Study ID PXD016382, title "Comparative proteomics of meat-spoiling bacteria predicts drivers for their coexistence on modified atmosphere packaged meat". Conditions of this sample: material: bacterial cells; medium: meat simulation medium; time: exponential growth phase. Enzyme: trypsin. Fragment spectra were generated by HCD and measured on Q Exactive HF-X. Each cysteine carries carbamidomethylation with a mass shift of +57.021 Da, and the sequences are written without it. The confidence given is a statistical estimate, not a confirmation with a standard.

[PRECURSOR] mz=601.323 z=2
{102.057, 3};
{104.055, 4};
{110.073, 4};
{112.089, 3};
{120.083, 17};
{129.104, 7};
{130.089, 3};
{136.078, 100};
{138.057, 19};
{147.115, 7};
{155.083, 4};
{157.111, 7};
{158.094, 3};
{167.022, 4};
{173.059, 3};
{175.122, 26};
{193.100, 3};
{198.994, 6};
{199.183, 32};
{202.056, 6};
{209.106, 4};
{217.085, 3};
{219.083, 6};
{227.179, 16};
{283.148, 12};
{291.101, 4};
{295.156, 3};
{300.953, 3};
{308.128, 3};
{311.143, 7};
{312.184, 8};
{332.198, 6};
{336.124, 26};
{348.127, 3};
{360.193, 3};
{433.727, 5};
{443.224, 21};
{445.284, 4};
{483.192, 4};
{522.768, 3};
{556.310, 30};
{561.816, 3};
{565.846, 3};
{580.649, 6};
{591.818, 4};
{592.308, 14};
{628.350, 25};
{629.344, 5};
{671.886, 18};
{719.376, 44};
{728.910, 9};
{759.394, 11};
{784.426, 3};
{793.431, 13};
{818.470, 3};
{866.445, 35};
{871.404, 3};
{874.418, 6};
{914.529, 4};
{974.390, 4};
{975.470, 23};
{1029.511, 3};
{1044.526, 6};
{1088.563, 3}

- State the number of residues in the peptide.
  Number of residues: 10.

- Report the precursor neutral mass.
  The m/z less the proton mass (1.00728), all multiplied by 2, is 1200.631 Da.

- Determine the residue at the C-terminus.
  R = arginine.

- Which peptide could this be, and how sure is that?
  {"ILTDMPELNR": 0.99}

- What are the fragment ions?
  102.057	imm. E
104.055	imm. M
112.089	imm. R-NH3
157.111	y1-H2O+
158.094	y1-NH3+
175.122	y1+
199.183	a2+
227.179	b2+
348.127	int(TDM)
628.350	y5+
759.394	y6+
874.418	y7+
975.470	y8+
1088.563	y9+
Probable co-eluting peptide: DGYFYIMHR/2 at m/z 601.29, with b2+ 173.059, y2+ 312.184, b3+ 336.124, y3+ 443.224, b4+ 483.192, y4+ 556.310, y5+ 719.376, y6+ 866.445, y7+ 1029.511